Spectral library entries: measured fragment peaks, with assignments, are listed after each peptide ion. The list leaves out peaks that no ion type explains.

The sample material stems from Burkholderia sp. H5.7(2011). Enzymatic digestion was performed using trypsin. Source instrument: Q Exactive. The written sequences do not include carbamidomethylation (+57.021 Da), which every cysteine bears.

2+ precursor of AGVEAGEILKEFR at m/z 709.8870
<peaks>
120.0812 6.2 <imm F>
175.1191 18.8 <y_1>
200.1397 4.2 <a_3>
201.1232 4.2 <int(VE-28)>
228.1340 38.5 <b_3>
229.1172 15.4 <int(VE)>
258.1086 4.6 <int(EAG)>
286.1394 11.2 <int(GVE)>
300.1554 8.9 <int(VEA)>
322.1866 43.3 <y_2>
329.1829 12.6 <a_4>
339.1677 8.6 <b_4-18>
357.1771 21.1 <b_4>
400.2192 9.1 <a_5>
428.2134 7.9 <b_5>
451.2290 20.4 <y_3>
496.2834 12.4 <y_8^2>
531.8001 25.5 <y_9^2>
579.3225 26.9 <y_4>
587.3182 14.3 <y_10-18^2>
596.3250 32.4 <y_10^2>
614.2798 8.5 <b_7>
645.8547 21.9 <y_11^2>
674.3676 20.4 <y_12^2>
692.4091 36.8 <y_5>
700.8749 9.0 <p-18^2>
727.3582 7.9 <b_8>
805.4913 37.3 <y_6>
934.5352 18.7 <y_7>
991.5556 100.0 <y_8>
1062.5955 80.1 <y_9>
1173.6154 7.4 <y_10-18>
1191.6320 47.6 <y_10>
</peaks>
Posterior probability: 0.99